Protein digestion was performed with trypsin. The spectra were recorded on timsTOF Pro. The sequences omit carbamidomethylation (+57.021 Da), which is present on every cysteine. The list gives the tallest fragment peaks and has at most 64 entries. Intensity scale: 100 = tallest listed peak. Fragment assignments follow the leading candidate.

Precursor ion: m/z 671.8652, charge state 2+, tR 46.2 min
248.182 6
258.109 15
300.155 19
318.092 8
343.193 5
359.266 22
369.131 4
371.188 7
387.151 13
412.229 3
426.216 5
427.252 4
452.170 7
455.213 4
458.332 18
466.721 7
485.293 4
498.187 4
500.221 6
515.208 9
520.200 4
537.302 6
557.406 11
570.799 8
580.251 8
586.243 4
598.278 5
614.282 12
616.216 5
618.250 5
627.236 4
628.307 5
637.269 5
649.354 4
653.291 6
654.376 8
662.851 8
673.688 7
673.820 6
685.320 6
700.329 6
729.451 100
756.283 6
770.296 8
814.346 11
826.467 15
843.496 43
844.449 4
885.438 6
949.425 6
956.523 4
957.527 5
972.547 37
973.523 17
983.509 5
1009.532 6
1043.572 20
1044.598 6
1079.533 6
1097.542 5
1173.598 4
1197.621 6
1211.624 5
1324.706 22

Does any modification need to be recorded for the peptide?
No, none.

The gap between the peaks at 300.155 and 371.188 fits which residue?
The interval measures 71.033 and matches alanine (A), residue mass 71.037.

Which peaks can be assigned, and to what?
359.266 y3, 458.332 y4, 557.406 y5, 729.451 y7, 843.496 y8, 972.547 y9, 1043.572 y10, 300.155 b3, 371.188 b4, 614.282 b6, 1097.542 b11, 826.467 y8-NH3, 1211.624 y12-H2O, 653.291 b7-H2O, 1079.533 b11-H2O, 662.851 prec-H2O 2+, 258.109 internal GEA, 387.151 internal GEAE, 427.252 internal DVVL

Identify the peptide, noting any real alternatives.
LGEAENGDVVLVK (firm)

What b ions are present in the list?
b3, b4, b6 and b11.